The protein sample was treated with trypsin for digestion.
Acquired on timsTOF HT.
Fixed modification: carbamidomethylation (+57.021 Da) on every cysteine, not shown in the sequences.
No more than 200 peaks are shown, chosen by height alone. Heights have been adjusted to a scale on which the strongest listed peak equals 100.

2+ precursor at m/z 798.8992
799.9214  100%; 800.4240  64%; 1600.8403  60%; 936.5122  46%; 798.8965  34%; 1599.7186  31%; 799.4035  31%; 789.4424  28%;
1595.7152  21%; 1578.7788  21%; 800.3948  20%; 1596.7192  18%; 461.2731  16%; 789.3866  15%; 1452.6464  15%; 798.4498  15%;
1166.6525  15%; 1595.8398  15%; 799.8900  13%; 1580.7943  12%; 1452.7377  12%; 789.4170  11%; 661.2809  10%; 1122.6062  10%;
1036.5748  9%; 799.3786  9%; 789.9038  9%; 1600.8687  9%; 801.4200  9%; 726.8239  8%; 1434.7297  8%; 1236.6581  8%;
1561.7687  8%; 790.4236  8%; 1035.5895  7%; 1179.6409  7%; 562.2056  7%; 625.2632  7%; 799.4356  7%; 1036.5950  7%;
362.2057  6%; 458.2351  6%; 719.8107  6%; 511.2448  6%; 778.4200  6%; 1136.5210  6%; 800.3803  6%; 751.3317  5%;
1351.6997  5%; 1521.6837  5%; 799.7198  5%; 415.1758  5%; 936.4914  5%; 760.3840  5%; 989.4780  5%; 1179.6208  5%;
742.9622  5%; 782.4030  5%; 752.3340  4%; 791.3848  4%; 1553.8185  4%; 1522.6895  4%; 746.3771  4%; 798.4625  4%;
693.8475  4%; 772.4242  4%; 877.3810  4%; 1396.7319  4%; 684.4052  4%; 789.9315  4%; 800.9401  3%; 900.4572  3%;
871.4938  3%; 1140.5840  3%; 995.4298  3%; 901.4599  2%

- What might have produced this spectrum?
  GSTDGGSVFSQLVQSK (prob. 0.99)

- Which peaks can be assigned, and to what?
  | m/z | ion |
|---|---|
| 362.2057 | y3 |
| 461.2731 | y4 |
| 562.2056 | b7 |
| 661.2809 | b8 |
| 684.4052 | y6-H2O |
| 772.4242 | y7-NH3 |
| 789.4424 | y7 |
| 789.9038 | p-H2O^2 |
| 798.8965 | p^2 |
| 799.4035 | p^2+i |
| 877.3810 | b10-H2O |
| 936.5122 | y8 |
| 1035.5895 | y9 |
| 1036.5950 | y9+i |
| 1122.6062 | y10 |
| 1136.5210 | b12 |
| 1179.6409 | y11 |
| 1236.6581 | y12 |
| 1351.6997 | y13 |
| 1434.7297 | y14-H2O |
| 1452.7377 | y14 |